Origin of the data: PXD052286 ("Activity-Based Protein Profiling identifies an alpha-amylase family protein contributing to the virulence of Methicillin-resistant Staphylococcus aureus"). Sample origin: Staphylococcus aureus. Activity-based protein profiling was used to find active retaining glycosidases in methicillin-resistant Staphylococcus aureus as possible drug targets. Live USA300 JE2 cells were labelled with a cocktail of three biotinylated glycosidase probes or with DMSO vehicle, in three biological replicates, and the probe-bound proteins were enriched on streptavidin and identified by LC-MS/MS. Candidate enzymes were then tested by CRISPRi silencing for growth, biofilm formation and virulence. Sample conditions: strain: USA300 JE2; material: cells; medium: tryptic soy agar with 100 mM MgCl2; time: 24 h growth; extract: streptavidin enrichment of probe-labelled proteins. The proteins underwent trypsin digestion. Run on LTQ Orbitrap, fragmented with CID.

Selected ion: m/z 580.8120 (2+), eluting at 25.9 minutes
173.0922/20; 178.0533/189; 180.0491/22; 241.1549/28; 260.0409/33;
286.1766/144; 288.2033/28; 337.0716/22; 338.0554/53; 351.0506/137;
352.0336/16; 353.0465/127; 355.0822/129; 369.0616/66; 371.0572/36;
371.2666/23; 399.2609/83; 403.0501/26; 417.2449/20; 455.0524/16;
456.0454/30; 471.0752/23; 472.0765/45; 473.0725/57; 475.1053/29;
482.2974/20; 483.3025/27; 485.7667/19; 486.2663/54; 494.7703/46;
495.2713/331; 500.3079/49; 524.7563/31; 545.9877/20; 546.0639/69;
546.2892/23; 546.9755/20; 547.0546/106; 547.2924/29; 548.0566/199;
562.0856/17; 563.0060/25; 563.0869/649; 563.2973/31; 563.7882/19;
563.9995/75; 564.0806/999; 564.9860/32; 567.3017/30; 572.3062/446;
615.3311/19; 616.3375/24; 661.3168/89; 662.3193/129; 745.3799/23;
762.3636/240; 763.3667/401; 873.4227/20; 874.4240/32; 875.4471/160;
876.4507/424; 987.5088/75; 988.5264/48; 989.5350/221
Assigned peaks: 288.20 -> y_2, 417.24 -> y_3, 546.29 -> y_4, 661.32 -> y_5, 762.36 -> y_6, 875.45 -> y_7, 988.53 -> y_8, 494.77 -> y_8++, 173.09 -> b_2, 286.18 -> b_3, 399.26 -> b_4, 500.31 -> b_5, 615.33 -> b_6, 873.42 -> b_8, 485.77 -> y_8-H2O++, 482.30 -> b_5-H2O, 371.27 -> a_4
Rank 1: TAILTDEEIR (0.99)
Mods: none | Formula: C49H85N13O19 | Theoretical neutral mass: 1159.6085 Da | Error: +0.8 ppm | Bonds covered: 7 of 9 | Species: Staphylococcus aureus | Measured neutral mass: 1159.609 Da | Residues the ladder does not order: T1-A2, I9-R10